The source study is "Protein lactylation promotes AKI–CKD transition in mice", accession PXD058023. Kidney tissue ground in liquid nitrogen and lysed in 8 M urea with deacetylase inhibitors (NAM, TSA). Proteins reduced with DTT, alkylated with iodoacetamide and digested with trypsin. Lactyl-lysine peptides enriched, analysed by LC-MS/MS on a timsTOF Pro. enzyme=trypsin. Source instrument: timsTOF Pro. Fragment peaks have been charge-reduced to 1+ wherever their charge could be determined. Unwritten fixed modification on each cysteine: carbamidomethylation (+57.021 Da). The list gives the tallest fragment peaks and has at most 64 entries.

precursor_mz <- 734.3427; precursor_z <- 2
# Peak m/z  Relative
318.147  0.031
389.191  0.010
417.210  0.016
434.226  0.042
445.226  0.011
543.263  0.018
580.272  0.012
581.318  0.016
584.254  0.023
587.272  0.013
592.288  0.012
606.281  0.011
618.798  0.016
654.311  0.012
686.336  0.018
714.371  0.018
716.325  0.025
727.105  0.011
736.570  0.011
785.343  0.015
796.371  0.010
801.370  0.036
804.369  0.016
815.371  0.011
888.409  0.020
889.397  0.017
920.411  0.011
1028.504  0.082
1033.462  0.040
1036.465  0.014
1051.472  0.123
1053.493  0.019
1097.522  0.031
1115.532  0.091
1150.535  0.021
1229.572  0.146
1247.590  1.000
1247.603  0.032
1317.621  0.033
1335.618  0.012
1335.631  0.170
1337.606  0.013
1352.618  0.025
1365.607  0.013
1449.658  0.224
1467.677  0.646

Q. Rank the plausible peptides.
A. {"GYPVYSHTEK[hydroxyisobutyryl]SN": "very likely"}

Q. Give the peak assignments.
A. {"318.147": "b3", "417.210": "b4", "434.226": "y3", "445.226": "internal TEK[hydroxyisobutyryl]", "580.272": "b5", "801.370": "y6", "804.369": "b7", "888.409": "y7", "1033.462": "y8-H2O", "1051.472": "y8", "1150.535": "y9", "1229.572": "y10-H2O", "1247.590": "y10", "1317.621": "b11-H2O", "1335.618": "b11", "1467.677": "precursor"}

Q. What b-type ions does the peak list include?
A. b3, b4, b5, b7 and b11.

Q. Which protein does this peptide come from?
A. Glycine N-acyltransferase (Glyat, Q91XE0), residues 258 to 269.

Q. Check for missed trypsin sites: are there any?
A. Missed sites: 0.

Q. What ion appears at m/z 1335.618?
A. It is b11 at m/z 1335.618: the first 11 residues (GYPVYSHTEKS), charge 1+.